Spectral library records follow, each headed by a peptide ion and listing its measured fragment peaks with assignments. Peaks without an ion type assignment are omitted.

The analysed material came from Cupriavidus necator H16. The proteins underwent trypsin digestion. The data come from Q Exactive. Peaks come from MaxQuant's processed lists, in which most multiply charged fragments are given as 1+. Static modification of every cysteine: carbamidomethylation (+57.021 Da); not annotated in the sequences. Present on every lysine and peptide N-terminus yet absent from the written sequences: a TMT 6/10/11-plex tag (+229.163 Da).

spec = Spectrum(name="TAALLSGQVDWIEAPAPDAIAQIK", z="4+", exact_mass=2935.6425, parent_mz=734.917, peaks=[(141.1033,9,"int AP-CO"),(159.0929,58,"W immonium"),(169.0985,16,"int AP"),(186.0888,9,"int GQ"),(213.0884,19,"int PD"),(230.1720,38,"intact tag"),(273.1204,17,"int SGQ"),(284.1261,36,"int APD"),(302.1162,13,"int DW"),(376.2783,100,"y1+"),(397.2107,9,"int PDAI"),(452.2170,10,"int PAPDA"),(473.2951,20,"b3+"),(489.3625,61,"y2+"),(586.3790,47,"b4+"),(600.3971,10,"y3-NH3+"),(617.4218,24,"y3+"),(688.4586,50,"y4+"),(699.4641,52,"b5+"),(786.4992,28,"b6+"),(801.5438,9,"y5+"),(843.5197,8,"b7+"),(971.5757,24,"b8+"),(1084.6625,28,"y8+"),(1185.6727,41,"b10+"),(1252.7521,12,"y10+"),(1371.7533,14,"b11+")])
Confidence in the match: 0.99

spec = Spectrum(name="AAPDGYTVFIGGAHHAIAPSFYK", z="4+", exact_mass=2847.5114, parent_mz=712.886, peaks=[(110.0722,44,"H immonium"),(120.0817,69,"F immonium"),(136.0765,93,"Y immonium"),(185.0930,11,"int PS"),(230.1714,36,"intact tag"),(301.2090,16,"b1+"),(372.2460,52,"b2+"),(376.2773,53,"y1+"),(539.3408,50,"y2+"),(584.3264,40,"b4+"),(641.3472,72,"b5+"),(686.4106,27,"y3+"),(773.4412,32,"y4+"),(776.4164,18,"a6+"),(804.4104,44,"b6+"),(870.4946,86,"y5+"),(887.4486,100,"b7-H2O+"),(905.4591,68,"b7+"),(941.5308,41,"y6+"),(986.5179,25,"b8-H2O+"),(1004.5266,22,"b8+"),(1054.6152,19,"y7+"),(1125.6531,22,"y8+"),(1151.5950,13,"b9+"),(1262.7104,15,"y9+"),(1584.8535,11,"y13+"),(1586.8254,11,"b14+"),(1697.9343,14,"y14+"),(1723.8737,17,"b15+"),(1794.9152,18,"b16+"),(1845.0031,20,"y15+")])
Confidence in the match: 0.99